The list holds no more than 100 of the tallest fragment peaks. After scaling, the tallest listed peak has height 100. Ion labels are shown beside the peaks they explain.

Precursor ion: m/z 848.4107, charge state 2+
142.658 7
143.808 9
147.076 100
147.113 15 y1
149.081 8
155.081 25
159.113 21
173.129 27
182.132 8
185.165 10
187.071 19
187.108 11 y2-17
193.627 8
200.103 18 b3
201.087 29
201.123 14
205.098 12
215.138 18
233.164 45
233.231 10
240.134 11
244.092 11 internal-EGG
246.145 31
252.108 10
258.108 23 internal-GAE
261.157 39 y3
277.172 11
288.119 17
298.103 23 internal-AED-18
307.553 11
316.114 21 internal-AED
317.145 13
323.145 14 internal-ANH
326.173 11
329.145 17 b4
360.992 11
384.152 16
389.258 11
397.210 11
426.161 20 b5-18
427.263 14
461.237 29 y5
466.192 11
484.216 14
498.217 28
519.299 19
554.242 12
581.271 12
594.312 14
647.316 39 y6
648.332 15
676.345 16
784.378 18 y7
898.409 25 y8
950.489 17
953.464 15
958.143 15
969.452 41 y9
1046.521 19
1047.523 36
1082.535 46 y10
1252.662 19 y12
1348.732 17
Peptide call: AGAEDAVLANHWAEGGK - high, 99%
Molecular formula: C73H110N22O25
Monoisotopic mass: 1694.8012 Da
Precursor error: +3.3 ppm
Share of listed intensity explained: 35%
Bonds covered: 11 of 16
From protein: C-1-tetrahydrofolate synthase, cytoplasmic (MMYC01_207538, A0A175VYW0)
Observed mass: 1694.807 Da

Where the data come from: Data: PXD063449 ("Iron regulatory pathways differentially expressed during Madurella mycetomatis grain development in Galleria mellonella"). The biological source of the sample is Madurella mycetomatis. Sample details: strain: MM55; material: mycelia; treatment: iron limitation; time: 7 days; medium: iron-deplete yeast nitrogen base with glucose and glutamine, pH 6.5; extract: SDS lysate, FASP tryptic digest. The enzyme used for digestion was trypsin. Instrument: Q Exactive; fragmentation: HCD.